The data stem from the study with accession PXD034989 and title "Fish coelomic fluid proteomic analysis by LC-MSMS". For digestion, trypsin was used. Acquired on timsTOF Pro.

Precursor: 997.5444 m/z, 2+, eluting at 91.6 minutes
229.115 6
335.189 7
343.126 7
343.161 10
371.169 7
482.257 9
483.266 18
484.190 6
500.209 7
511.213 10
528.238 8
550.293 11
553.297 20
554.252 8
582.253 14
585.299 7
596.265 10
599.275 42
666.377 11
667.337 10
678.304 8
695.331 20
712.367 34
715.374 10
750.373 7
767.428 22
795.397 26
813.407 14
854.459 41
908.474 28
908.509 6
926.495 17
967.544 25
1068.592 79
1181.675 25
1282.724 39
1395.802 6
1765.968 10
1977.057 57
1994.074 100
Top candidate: VENANALTITLSTLAFTSK
Match confidence: high, 99%
Other contenders: -
Modified residues: none
Calculated monoisotopic mass: 1993.0732 Da
Explained intensity: 79%
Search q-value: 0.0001
Residues the ladder does not order: V1-E2, A4-N5, T17-K19
Fragment assignments: 335.189 (y3), 482.257 (y4), 553.297 (y5), 666.377 (y6), 767.428 (y7), 854.459 (y8), 967.544 (y9), 1068.592 (y10), 1181.675 (y11), 1282.724 (y12), 1395.802 (y13), 1765.968 (y17), 229.115 (b2), 343.161 (b3), 528.238 (b5), 599.275 (b6), 712.367 (b7), 813.407 (b8), 926.495 (b9), 511.213 (b5-NH3), 582.253 (b6-NH3), 695.331 (b7-NH3), 795.397 (b8-H2O), 908.474 (b9-H2O), 1994.074 (parent), 371.169 (int(NANA))